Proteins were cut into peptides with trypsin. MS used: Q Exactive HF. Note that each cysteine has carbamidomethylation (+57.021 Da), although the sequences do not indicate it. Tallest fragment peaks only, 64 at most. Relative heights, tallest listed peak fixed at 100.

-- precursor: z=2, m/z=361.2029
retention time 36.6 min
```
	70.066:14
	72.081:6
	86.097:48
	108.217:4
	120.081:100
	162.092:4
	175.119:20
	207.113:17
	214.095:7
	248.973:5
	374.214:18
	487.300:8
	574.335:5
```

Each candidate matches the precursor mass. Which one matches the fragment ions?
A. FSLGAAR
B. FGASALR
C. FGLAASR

FSLGAAR, candidate A.

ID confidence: almost certain
Peak assignments: 86.097 is immonium L/I, 120.081 is immonium F, 175.119 is y1, 207.113 is a2, 374.214 is y4, 487.300 is y5, 574.335 is y6